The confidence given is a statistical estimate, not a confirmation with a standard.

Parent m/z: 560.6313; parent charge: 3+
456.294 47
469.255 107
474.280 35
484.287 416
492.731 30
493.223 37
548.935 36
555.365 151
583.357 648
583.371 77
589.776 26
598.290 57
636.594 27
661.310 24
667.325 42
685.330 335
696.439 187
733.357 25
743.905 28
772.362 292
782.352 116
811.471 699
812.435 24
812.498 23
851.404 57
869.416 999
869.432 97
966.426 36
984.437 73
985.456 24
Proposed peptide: RDVLVLDPSSEFFR
Chance of being right: 0.99
Alternatives: none in contention
Mods: none
Chemical formula: C76H118N20O23
Matched intensity: 86%
Cleavages seen: 7 of 13
Residues whose order the peaks leave open: R1-L4, S10-E11, F12-R14
What each peak is:
456.294 47 a4
469.255 107 y3
474.280 35 unassigned
484.287 416 b4
492.731 30 y8^2
493.223 37 unassigned
548.935 36 unassigned
555.365 151 a5
583.357 648 b5
583.371 77 unassigned
589.776 26 unassigned
598.290 57 unassigned
636.594 27 unassigned
661.310 24 unassigned
667.325 42 y5-18
685.330 335 y5
696.439 187 b6
733.357 25 unassigned
743.905 28 unassigned
772.362 292 y6
782.352 116 unassigned
811.471 699 b7
812.435 24 unassigned
812.498 23 unassigned
851.404 57 y7-18
869.416 999 y7
869.432 97 unassigned
966.426 36 y8-18
984.437 73 y8
985.456 24 unassigned

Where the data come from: The digest was prepared with trypsin. Run on timsTOF HT.